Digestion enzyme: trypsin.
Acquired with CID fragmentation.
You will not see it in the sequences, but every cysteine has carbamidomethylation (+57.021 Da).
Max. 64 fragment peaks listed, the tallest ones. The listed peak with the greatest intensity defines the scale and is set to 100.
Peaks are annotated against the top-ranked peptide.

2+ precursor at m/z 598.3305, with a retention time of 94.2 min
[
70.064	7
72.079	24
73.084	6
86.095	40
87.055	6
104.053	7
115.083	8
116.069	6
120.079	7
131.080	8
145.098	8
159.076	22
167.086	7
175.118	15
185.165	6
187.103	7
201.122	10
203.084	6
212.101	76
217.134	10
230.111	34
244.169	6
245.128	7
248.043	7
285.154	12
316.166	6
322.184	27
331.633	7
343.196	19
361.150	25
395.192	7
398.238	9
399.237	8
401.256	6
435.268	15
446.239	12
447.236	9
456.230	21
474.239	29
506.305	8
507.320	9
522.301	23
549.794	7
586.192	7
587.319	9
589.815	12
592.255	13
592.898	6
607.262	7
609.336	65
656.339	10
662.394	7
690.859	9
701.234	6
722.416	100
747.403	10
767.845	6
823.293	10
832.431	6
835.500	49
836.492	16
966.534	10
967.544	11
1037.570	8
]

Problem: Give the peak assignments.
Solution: y6 722.42, b3-H2O 212.10, y5 609.34, y7 835.50, Imm-L/I 86.10, b3 230.11, b5 474.24, y2 322.18, b4 361.15, y4 522.30, b2 159.08, b5-H2O 456.23, y1 175.12, y3 435.27, a5 446.24, precursor-NH3++ 589.82, y8 13C 967.54, internal LS 201.12, internal MI-CO 217.13, b7-H2O 656.34, y8 966.53, b6 587.32, y9 1037.57, a2 131.08, internal MI 245.13, Imm-M 104.05, Imm-F 120.08, internal AMI 316.17, internal AM 203.08

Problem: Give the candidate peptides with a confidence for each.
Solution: GTAMILSSLFR
P(correct): 99%

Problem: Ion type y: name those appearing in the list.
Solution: y1, y2, y3, y4, y5, y6, y7, y8 and y9.

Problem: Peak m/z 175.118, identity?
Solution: m/z 175.118 represents y1, namely the last residue (R), charge 1+.